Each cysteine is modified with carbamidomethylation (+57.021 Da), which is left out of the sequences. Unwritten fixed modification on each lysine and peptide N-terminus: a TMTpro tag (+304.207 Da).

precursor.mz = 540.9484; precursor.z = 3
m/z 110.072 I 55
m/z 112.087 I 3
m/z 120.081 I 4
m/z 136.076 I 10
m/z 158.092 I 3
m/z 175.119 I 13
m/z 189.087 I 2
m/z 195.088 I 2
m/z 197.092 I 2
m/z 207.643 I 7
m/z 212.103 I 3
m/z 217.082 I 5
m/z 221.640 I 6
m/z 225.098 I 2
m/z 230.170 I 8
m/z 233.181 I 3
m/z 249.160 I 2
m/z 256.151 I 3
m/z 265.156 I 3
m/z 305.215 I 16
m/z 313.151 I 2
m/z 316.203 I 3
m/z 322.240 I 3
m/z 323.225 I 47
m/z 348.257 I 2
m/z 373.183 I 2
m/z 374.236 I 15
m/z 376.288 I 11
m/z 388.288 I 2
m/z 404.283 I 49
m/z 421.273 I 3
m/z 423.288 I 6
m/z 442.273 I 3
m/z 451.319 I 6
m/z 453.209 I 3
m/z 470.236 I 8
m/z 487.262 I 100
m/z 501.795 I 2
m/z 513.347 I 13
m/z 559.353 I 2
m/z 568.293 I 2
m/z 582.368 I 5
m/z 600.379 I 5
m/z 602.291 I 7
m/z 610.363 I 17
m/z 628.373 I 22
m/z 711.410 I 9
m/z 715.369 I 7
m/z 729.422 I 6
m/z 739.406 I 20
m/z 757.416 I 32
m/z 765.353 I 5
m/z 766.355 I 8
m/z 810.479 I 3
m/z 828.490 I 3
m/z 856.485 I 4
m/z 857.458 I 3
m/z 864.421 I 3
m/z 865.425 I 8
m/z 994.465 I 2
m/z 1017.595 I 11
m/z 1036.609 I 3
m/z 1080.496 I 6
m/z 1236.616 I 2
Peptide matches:
1. VHSEVYDPNTR (99%)
Mods: only the fixed ones; Molecular formula: C64[13C]7H110N18[15N]2O23; Theoretical neutral mass: 1619.8228 Da; Backbone bonds with an ion: 8 of 10; Protein: Acyl-coenzyme A thioesterase 9, mitochondrial isoform X1 (ACOT9, A0A9F2R537); Protein positions: 378-388; Organism: Python bivittatus
Labelled peaks: 110.072: imm H; 112.087: imm R-NH3; 136.076: imm Y; 158.092: y1-NH3; 175.119: y1; 189.087: internal SE-CO; 212.103: internal PN; 217.082: internal SE; 225.098: internal HS; 305.215: intact tag; 313.151: internal PNT; 373.183: y3-NH3; 376.288: a1; 404.283: b1; 453.209: internal HSEV; 470.236: y4-NH3; 487.262: y4; 513.347: a2; 600.379: a3; 602.291: y5; 610.363: b3-H2O; 628.373: b3; 729.422: a4; 739.406: b4-H2O; 757.416: b4; 765.353: y6; 828.490: a5; 856.485: b5; 864.421: y7; 1080.496: y9

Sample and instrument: The sample material stems from Python bivittatus. Experimental condition: material: heart ventricle tissue; mixed: pooled feeding timepoints (TMT multiplex). The digestion used trypsin. Data acquired on Q Exactive HF-X. Multiply charged fragments may be listed at their singly charged m/z, since the data were charge-deconvoluted.